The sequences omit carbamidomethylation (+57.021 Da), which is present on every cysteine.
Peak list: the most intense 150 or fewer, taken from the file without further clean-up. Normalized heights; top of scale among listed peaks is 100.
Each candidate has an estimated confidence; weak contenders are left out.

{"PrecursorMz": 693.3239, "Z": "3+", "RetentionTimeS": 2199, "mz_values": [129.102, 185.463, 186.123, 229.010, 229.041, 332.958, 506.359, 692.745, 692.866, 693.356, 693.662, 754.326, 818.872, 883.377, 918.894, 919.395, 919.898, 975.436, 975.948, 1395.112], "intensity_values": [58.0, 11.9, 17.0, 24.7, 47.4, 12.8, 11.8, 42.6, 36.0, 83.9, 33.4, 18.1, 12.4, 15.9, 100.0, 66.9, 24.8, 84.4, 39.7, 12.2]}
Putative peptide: KLAEEESCREDVTRVCP, 0.90
Calculated monoisotopic mass: 2076.9568 Da
Precursor mass error: -3.4 ppm
Matched intensity: 41%
Bonds covered: 4 of 16
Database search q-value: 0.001
From protein: Golgi apparatus protein 1 (GLG1, Q92896)
Neutral mass: 2076.950 Da
Residues the ladder does not order: E6-P17
Ions assigned: [(754.326, "y12++"), (883.377, "y14++"), (918.894, "y15++"), (919.395, "y15++ M+1"), (919.898, "y15++ M+2"), (975.436, "y16++")]

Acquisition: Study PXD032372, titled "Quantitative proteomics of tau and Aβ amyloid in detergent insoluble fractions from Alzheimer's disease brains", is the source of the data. Organism(s): Homo sapiens. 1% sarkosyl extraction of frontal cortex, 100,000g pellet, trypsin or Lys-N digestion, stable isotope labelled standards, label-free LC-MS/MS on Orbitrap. Recorded for this sample: material: frontal cortex; clinical group: Alzheimer's disease. Digested with Lys-N. Mass spectrometer: Orbitrap Eclipse. Fragmentation method: HCD.